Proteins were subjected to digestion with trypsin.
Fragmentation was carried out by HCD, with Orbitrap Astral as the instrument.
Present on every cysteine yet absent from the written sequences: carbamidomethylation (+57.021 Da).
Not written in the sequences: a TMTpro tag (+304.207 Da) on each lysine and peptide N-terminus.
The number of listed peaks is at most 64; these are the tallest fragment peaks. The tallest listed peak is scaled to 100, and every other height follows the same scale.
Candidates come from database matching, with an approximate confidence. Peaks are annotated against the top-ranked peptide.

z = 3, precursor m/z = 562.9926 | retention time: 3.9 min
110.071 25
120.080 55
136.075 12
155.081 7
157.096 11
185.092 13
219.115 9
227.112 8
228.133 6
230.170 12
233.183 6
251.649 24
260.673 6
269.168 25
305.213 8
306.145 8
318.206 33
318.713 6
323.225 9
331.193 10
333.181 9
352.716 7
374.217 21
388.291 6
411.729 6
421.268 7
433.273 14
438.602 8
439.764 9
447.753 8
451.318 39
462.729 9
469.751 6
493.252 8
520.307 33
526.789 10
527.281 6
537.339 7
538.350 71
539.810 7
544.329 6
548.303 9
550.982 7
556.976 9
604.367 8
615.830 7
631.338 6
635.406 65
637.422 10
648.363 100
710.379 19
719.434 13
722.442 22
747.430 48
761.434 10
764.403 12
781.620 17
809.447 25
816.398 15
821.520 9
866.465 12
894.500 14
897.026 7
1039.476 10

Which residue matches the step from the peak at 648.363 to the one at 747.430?
It works out to 99.067, which fits valine (V) (residue mass 99.068).

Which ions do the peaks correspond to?
120.080 is imm F, 157.096 is int SP-CO, 185.092 is int SP, 219.115 is int FA, 228.133 is int QV, 260.673 is y2-H2O 2+, 305.213 is whole tag, 306.145 is int FAS, 318.206 is y3 2+, 352.716 is y4-H2O 2+, 451.318 is y1, 520.307 is b2, 538.350 is y2, 631.338 is b3-NH3, 635.406 is y3, 648.363 is b3, 719.434 is a4, 722.442 is y4, 747.430 is b4, 894.500 is b5

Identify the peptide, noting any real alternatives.
1. SQQVFASPSK | high, 95%

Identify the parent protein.
Uncharacterized protein KIAA0930 (KIAA0930, Q6ICG6), residues 137 to 146.

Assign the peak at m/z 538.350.
The ion y2 gives the peak at m/z 538.350; it corresponds to the last 2 residues (SK), charge 1+.

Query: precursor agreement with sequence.
theoretical_mz=562.9939; error=-2.2 ppm.